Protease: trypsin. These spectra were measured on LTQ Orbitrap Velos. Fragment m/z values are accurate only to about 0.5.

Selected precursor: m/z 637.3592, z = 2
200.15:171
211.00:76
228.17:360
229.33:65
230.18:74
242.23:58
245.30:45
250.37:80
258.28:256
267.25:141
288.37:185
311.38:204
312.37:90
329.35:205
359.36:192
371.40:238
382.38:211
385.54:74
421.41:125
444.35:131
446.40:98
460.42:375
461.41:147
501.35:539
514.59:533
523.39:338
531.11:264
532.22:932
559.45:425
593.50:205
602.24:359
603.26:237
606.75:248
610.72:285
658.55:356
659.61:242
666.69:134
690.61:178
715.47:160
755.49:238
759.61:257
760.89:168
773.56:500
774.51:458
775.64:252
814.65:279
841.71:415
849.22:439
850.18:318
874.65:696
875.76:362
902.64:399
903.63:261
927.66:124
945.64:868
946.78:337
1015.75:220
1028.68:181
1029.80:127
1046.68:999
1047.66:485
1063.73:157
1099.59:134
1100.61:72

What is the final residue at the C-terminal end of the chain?
Arginine, i.e. R.

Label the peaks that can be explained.
288.37	y2 +IR
359.36	y3 +A
460.42	y4 +T
559.45	y5 +V
658.55	y6 +V
773.56	y7 +D
874.65	y8 +T
945.64	y9 +A
1046.68	y10 +T
228.17	b2 +NL
329.35	b3 +T
501.35	b5 +AT
715.47	b7 +DV
814.65	b8 +V
1099.59	b11 +TAI
927.66	y9-H2O
1028.68	y10-H2O
382.38	b4-H2O
200.15	a2
461.41	y4 13C
875.76	y8 13C
946.78	y9 13C
1029.80	y10-H2O 13C
1047.66	y10 13C
1100.61	b11 13C

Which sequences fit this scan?
NLTATDVVTAIR
Conf.: near certain, 99%